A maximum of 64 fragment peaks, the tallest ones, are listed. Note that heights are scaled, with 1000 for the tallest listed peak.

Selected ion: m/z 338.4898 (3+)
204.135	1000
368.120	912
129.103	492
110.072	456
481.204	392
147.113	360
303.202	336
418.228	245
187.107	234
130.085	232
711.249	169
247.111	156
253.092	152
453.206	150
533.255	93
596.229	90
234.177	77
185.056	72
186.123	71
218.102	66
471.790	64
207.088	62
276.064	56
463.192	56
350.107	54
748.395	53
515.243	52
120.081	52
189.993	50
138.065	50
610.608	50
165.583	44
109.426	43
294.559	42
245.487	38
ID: HN[+0.9840]DLDDVGK (confidence 99%)
Modifications: deamidation on N2
Calculated mass: 1012.4462 Da
Mass error: +1.4 ppm
Bond coverage: 7 of 8
From protein: Alanine--tRNA ligase, cytoplasmic (AARS1, P49588)
Taxon: Homo sapiens
What each peak is: Imm-H at 110.072, y1-H2O+ at 129.103, y1-NH3+ at 130.085, y1+ at 147.113, y2-H2O+ at 186.123, y2-NH3+ at 187.107, y2+ at 204.135, b2+ at 253.092, y3+ at 303.202, b3-H2O+ at 350.107, b3+ at 368.120, y4+ at 418.228, a4+ at 453.206, b4-H2O+ at 463.192, b4+ at 481.204, y5-H2O+ at 515.243, y5+ at 533.255, b5+ at 596.229, b6+ at 711.249

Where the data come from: The sample analysed here came from Homo sapiens. Conditions of this sample: material: colorectal tissue, microdissected cells (FFPE); clinical group: adenoma. Digestion of the proteins employed trypsin. Fragment ions were generated by HCD.